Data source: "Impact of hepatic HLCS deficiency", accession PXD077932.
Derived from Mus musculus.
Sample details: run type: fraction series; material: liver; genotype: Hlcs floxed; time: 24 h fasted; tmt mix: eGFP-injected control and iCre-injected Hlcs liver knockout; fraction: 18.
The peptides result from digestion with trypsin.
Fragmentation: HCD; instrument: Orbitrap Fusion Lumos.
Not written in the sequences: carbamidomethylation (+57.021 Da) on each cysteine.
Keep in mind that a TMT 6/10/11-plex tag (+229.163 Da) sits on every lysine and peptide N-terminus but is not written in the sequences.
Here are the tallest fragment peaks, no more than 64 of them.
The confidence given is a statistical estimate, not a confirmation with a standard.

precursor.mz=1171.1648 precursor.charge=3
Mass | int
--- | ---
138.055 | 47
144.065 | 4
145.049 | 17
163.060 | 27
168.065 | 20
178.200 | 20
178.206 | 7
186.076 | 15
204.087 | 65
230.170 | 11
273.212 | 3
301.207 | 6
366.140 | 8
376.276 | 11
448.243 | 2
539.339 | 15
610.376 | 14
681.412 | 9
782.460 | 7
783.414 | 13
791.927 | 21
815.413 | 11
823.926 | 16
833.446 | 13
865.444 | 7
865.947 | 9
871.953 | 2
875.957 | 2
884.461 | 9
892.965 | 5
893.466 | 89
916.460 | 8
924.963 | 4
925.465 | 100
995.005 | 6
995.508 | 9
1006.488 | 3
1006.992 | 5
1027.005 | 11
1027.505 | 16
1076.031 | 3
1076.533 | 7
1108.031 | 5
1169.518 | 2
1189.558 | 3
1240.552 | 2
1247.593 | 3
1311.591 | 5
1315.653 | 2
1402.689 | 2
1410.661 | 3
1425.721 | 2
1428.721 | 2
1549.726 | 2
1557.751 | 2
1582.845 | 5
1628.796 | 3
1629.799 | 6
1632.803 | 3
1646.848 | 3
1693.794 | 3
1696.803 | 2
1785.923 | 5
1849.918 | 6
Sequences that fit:
- AM(+15.99)SSN(+1864.63)ETAAYK, probable
PTMs: oxidation on M2 and an N-glycan of composition HexNAc2Hex9 on N5 | Molecular formula: C134[13C]8H233N17[15N]2O79S | Precursor mass error: -0.1 ppm | Share of listed intensity explained: 52% | Source protein: Dolichyl-diphosphooligosaccharide--protein glycosyltransferase subunit STT3B (Stt3b, Q3TDQ1) | Residues: 634-644 | Neutral mass: 3510.473 Da | Residues the ladder does not order: S3-E6
Peak annotations: oxonium HexNAc fragment 138.055, oxonium HexNAc fragment 144.065, oxonium HexNAc-2H2O 168.065, oxonium HexNAc-H2O 186.076, oxonium HexNAc 204.087, cleaved tag 230.170, a1 273.212, b1 301.207, oxonium HexHexNAc 366.140, y1 376.276, b2 448.243, y2 539.339, y3 610.376, y4 681.412, y5 782.460, Y0^2+ 823.926, Y1^2+ 925.465, Y2^2+ 1027.005, Y2^2+ M+1 1027.505, Y3^2+ 1108.031, Y0 1646.848, Y1 1849.918